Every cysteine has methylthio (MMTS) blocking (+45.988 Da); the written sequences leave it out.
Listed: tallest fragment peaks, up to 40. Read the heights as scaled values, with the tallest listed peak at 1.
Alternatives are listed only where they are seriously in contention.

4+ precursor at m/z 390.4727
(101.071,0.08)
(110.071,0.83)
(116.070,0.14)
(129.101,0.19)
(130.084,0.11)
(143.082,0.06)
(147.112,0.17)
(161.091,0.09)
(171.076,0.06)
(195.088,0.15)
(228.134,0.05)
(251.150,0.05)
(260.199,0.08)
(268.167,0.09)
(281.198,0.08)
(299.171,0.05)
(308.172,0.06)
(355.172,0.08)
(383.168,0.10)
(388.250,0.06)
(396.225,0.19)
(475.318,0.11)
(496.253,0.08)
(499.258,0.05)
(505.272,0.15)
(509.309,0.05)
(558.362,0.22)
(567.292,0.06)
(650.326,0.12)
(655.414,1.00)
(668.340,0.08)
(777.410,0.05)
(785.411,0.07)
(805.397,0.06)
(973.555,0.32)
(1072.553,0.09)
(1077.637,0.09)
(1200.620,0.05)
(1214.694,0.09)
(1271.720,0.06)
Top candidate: VSTGHLATHPAVQLK
Confidence: 99%
Chemical formula: C69H115N21O20
Calculated mass: 1557.8627 Da
Precursor mass error: -0.7 ppm
Intensity explained: 67%
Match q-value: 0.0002
Protein: Vitellogenin-like (AOXY_G13922, A0AAD8G1Q3)
Neutral mass: 1557.862 Da
Residues the ladder does not order: V1-T3, L6-H9
Fragment matches:
m/z 147.112: y1
m/z 260.199: y2
m/z 388.250: y3
m/z 558.362: y5
m/z 655.414: y6
m/z 1077.637: y10
m/z 1214.694: y11
m/z 1271.720: y12
m/z 1072.553: b11
m/z 129.101: y1-H2O
m/z 195.088: int GH
m/z 228.134: int VQ
m/z 251.150: int HL
m/z 268.167: int PAV
m/z 299.171: int AVQ
m/z 308.172: int GHL
m/z 383.168: int STGH
m/z 396.225: int PAVQ
m/z 509.309: int PAVQL
m/z 101.071: Q immonium
m/z 110.071: H immonium

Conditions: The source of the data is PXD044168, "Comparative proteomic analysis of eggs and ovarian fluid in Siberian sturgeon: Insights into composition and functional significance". Organism of origin: Acipenser baerii. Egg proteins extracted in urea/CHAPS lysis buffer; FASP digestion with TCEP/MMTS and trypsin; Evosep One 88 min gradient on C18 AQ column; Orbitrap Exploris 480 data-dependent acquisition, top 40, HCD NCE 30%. Proteins were cut into peptides with trypsin. The peptides were measured on Orbitrap Exploris 480.